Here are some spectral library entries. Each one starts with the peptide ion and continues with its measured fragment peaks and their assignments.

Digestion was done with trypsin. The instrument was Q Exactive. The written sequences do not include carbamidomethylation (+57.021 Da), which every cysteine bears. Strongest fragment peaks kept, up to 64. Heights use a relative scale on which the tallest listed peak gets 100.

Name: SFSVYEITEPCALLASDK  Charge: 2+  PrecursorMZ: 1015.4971
147.113=2 y1
156.077=3
187.108=2 int SV
207.114=13 a2
235.108=12 b2
235.144=4
258.091=4 int PC
293.114=10 int YE
304.129=36 b3-H2O
322.140=10 b3
329.128=9 int PCA
332.162=2
349.171=9 y3
386.349=5
392.181=2 int VYE
403.198=14 b4-H2O
406.202=2
406.231=8
414.217=3
420.209=11 y4
442.212=14 int PCAL
461.205=5
479.217=3 int SVYE
513.251=2
523.271=2
527.299=2
532.243=3
533.294=13 y5
553.246=2
555.298=7 int PCALL
562.322=6
571.255=6
589.266=3
598.338=2
626.335=6 int PCALLA
646.380=13 y6
654.292=5
672.303=4
675.406=3
695.303=3 b6-H2O
717.415=5 y7
752.327=3
762.437=4
785.384=4
828.394=5
863.484=4
948.442=3
950.522=14
974.498=100 y9
1049.586=13
1085.527=8 y10-H2O
1103.545=13 y10
1162.672=8
1204.591=52 y11
1275.766=2
1317.674=23 y12
1433.825=4
1446.719=13 y13
1498.813=2
1545.407=15
1545.592=2
1567.794=2
1609.773=7 y14
1610.790=12 b14
Probability correct: 0.99

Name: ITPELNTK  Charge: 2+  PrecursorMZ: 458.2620
70.066=40 Imm-P
72.081=64
74.061=8 Imm-T
84.045=8 Imm-E-H2O
84.082=21 Imm-K-NH3
86.097=81 Imm-L/I
101.071=18
102.055=5 Imm-E
110.072=7
120.081=8
129.102=22 y1-H2O
130.086=8 y1-NH3
136.076=11
142.123=19
143.118=3
147.113=12 y1
158.093=4
169.134=4
171.113=3 int TP-CO
171.149=31
175.119=27
187.144=87 a2
197.129=4 b2-H2O
199.108=10 int TP
199.144=8
204.135=7
215.139=23 b2
217.082=9
225.123=5
227.103=14 int PE
242.150=4
245.077=12
245.124=3
248.161=6 y2
258.144=3
260.197=3
262.150=3
315.166=5
332.193=7
340.187=7 int PEL
342.686=5
362.203=10 y3
425.214=5
430.276=3
441.208=4
443.224=4
454.230=6 int PELN
461.236=6
475.288=22 y4
487.333=6
558.372=12
574.322=10
586.317=5 y5-H2O
588.278=17
604.331=23 y5
671.453=6
683.371=4 y6-H2O
684.365=7
685.352=15
699.307=5
701.384=100 y6
717.322=30
816.386=4
915.529=6
Probability correct: 0.99

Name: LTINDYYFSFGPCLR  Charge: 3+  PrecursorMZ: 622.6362
129.102=6
130.087=3
133.043=3 Imm-C(cam)
136.076=66 Imm-Y
147.113=4
151.337=3
156.902=3
157.134=4
173.092=3
173.129=2
175.119=19 y1
183.113=3
183.150=4
187.108=3
187.144=9 a2
197.129=5 b2-H2O
199.119=9
199.131=6
201.124=4
207.113=13 int FS-CO
215.102=3
215.139=10 b2
228.135=4 int IN
233.165=3
235.093=13
235.107=4 int FS
249.161=4
253.096=3
258.091=4 int PC
299.141=2
301.659=5 y5^2
315.113=5 int GPC
329.194=13
342.743=3
343.162=3 int IND
357.421=3
375.194=3 y6^2
393.141=16 int NDY
397.105=3
426.201=3
448.234=6 y3
528.258=8 y4-NH3
545.287=74 y4
545.831=3
585.282=9 y5-NH3
600.387=3
602.309=100 y5
607.275=5
688.833=4
702.343=5 b6-H2O
747.157=4
749.379=52 y6
753.336=5
784.380=4
802.379=4
821.054=4
836.411=59 y7
838.407=8
858.516=4
965.465=4 y8-H2O
983.480=14 y8
1200.288=5
1831.780=7
1886.086=7
Probability correct: 0.99